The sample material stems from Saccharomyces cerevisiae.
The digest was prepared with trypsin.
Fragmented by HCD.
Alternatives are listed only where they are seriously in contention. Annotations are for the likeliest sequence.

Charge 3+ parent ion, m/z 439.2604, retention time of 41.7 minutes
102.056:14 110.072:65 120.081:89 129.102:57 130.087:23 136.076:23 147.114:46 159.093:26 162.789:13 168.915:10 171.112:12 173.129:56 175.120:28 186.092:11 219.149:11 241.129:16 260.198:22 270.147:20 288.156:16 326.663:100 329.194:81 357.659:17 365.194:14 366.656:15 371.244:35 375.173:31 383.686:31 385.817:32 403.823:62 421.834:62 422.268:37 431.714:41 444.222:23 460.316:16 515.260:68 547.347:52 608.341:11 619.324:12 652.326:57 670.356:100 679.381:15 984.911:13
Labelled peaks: y1 +K (147.114), y2 +I (260.198), y4 +SL (460.316), y5 +S (547.347), b3 +TRL (371.244), b6 +PSD (670.356), y1-H2O (129.102), y1-NH3 (130.087), b2-NH3 (241.129), SSL-H2O internal (270.147), SSL internal (288.156)
Best hit: TRLPSDVSSLIK [0.99]
Error: +6.6 ppm; Share of listed intensity explained: 27%; Protein match: Ethanol acetyltransferase 1 (EAT1, P53208); Residues: 23-34; Precursor neutral mass: 1314.759 Da